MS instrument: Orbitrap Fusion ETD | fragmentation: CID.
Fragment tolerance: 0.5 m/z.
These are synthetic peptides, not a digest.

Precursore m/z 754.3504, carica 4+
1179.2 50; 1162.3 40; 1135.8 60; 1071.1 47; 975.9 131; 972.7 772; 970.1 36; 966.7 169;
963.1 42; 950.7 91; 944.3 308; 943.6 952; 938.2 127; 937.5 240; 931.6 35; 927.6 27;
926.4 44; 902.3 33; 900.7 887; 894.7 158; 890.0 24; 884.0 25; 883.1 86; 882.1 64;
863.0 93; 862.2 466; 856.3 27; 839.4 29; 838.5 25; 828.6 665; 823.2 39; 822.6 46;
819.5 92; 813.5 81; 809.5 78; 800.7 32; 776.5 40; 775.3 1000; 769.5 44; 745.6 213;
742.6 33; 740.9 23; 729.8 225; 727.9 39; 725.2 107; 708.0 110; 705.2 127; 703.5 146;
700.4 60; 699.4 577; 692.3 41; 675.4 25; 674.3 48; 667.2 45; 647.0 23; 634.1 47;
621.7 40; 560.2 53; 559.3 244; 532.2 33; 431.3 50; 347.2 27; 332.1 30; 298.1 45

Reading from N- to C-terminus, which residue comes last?
That is lysine (K).

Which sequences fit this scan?
1. VSEDTC(+57.02)PLNVHSYDPQGEGRVDPDLSK, 99%

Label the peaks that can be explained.
298.1: b3-H2O, 347.2: y3, 431.3: b4, 532.2: b5, 559.3: y5, 560.2: y5 iso1, 692.3: b6, 699.4: y13++, 705.2: y19+++, 775.3: y21+++, 809.5: b14++, 819.5: b22+++, 828.6: y22+++, 838.5: y15++, 862.2: y23+++, 882.1: y16++, 900.7: y24+++, 902.3: b8, 943.6: y25+++, 950.7: y17++ or b17++, 972.7: y26+++

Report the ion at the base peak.
Ion: y21+++. m/z: 775.3. Corresponds to the last 21 residues (PLNVHSYDPQGEGRVDPDLSK), charge 3+.